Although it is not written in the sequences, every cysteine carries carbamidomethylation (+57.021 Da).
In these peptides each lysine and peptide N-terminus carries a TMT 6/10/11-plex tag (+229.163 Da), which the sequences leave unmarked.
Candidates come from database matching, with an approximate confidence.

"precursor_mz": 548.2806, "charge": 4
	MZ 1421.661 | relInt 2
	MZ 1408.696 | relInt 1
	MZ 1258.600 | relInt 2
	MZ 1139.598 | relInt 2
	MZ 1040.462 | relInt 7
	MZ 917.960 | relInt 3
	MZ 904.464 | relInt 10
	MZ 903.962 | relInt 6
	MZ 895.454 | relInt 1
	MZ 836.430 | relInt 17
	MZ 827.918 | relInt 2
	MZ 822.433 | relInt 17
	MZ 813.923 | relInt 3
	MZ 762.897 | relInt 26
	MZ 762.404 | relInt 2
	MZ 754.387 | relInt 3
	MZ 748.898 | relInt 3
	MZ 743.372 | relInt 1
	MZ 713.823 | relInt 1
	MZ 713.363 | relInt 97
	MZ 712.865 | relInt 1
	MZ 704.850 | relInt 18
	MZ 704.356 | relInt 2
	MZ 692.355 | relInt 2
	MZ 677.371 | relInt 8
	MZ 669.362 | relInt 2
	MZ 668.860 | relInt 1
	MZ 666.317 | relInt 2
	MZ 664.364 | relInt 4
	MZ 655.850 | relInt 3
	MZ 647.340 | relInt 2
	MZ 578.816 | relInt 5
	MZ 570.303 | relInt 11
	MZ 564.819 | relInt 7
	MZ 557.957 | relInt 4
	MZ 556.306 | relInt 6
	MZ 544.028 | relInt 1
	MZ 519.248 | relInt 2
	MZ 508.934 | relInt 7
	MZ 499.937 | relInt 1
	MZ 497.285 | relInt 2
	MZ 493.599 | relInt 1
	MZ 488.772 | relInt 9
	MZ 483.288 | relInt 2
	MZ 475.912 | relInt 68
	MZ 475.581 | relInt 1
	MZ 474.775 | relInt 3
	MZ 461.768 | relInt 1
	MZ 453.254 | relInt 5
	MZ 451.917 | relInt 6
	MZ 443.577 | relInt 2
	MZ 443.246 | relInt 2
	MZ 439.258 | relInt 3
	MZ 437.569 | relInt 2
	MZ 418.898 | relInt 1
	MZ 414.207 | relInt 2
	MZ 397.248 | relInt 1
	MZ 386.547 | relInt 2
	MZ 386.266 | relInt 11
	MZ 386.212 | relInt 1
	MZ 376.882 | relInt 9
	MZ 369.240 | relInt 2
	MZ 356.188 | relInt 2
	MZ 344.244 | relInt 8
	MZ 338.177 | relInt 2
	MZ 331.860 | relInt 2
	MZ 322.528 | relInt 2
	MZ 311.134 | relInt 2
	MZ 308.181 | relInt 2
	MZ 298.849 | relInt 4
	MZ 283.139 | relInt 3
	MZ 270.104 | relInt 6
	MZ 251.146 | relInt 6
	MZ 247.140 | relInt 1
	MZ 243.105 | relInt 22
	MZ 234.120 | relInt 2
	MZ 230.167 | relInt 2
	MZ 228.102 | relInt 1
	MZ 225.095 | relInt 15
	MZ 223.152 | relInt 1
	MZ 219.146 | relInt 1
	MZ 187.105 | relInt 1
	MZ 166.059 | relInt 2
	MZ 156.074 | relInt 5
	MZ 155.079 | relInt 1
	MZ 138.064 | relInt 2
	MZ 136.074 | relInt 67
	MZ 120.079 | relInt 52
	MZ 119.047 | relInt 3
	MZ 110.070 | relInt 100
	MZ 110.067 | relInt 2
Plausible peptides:
#1 RPPGREAYPGDVFYLHS, probability 0.99
Elemental formula: C98[13C]4H149N26[15N]O27
Matched intensity: 80%
From protein: ATP synthase F(1) complex subunit alpha, mitochondrial (Atp5f1a, Q03265)
Location: 330-346
Species: Mus musculus
Precursor neutral mass: 2189.093 Da
Termini: one end was not made by the enzyme
Peak identities: Imm-H at 110.07 | Imm-F at 120.08 | Imm-Y at 136.07 | internal PG at 155.08 | internal VF-CO at 219.15 | internal LH-CO at 223.15 | y2-H2O+ at 225.10 | whole tag at 230.17 | y2+ at 243.11 | internal VF at 247.14 | internal LH at 251.15 | internal PGD at 270.10 | internal FY-CO at 283.14 | b6+++ at 308.18 | internal FY at 311.13 | b7+++ at 331.86 | y3-H2O+ at 338.18 | y3+ at 356.19 | b8+++ at 386.21 | b1+ at 386.27 | b8+++ M+1 at 386.55 | b5++ at 397.25 | internal YLH at 414.21 | b10+++ at 437.57 | b6-NH3++ at 453.25 | b6++ at 461.77 | b11+++ at 475.91 | b7-NH3++ at 488.77 | b7++ at 497.29 | b12+++ at 508.93 | y4+ at 519.25 | parent-NH3++++ at 544.03 | b13+++ at 557.96 | b8-NH3++ at 570.30 | b8++ at 578.82 | b10-NH3++ at 647.34 | b10++ at 655.85 | y5+ at 666.32 | b11-H2O++ at 704.36 | b11-NH3++ at 704.85 | b11++ at 713.36 | b12-NH3++ at 754.39 | b12++ at 762.90 | b13-NH3++ at 827.92 | b13++ at 836.43 | b14++ at 917.96 | b8-NH3+ at 1139.60 | b11-NH3+ at 1408.70

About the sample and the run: Sample source (organism): Mus musculus. Recorded for this sample: run type: fraction series; material: striatum; mixed conditions: vehicle + L-dopa and sitagliptin + L-dopa; fraction: fraction 07. Digested with trypsin. Which instrument and fragmentation? Orbitrap Exploris 240 and HCD.